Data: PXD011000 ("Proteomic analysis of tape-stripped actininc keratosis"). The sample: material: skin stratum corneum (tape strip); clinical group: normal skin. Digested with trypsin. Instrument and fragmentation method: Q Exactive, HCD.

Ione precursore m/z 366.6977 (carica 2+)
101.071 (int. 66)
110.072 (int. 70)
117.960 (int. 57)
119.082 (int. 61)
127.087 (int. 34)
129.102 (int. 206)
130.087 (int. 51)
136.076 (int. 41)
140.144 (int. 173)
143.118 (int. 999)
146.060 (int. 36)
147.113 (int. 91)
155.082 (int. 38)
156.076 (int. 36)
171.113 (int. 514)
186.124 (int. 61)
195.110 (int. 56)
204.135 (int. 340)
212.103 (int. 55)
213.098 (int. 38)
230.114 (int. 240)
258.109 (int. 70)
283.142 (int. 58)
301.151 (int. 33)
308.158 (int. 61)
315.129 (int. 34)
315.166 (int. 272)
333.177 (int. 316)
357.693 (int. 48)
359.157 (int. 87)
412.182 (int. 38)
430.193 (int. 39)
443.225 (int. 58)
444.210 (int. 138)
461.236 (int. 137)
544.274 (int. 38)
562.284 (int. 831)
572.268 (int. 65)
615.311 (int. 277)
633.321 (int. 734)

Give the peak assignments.
m/z 143.118: a2+
m/z 562.284: y5+
m/z 633.321: y6+
m/z 171.113: b2+
m/z 204.135: y2+
m/z 333.177: y3+
m/z 615.311: y6-H2O+
m/z 315.166: y3-H2O+
m/z 230.114: TQ internal
m/z 129.102: y1-H2O+
m/z 444.210: y4-NH3+
m/z 461.236: y4+
m/z 147.113: y1+
m/z 359.157: TQE internal
m/z 258.109: QE internal
m/z 101.071: Q immonium
m/z 186.124: y2-H2O+
m/z 308.158: y6-H2O++
m/z 443.225: y4-H2O+
m/z 283.142: ATQ-H2O internal
m/z 212.103: TQ-H2O internal
m/z 130.087: y1-NH3+
m/z 357.693: precursor-H2O++
m/z 430.193: ATQE internal
m/z 544.274: y5-H2O+
m/z 315.129: QEG internal
m/z 301.151: ATQ internal

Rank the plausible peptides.
VATQEGK, probability 99%

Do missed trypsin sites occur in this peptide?
There are none.

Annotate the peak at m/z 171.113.
The ion b2+ accounts for m/z 171.113: the first 2 residues (VA), charge 1+.

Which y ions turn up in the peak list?
y1, y2, y3, y4, y5 and y6.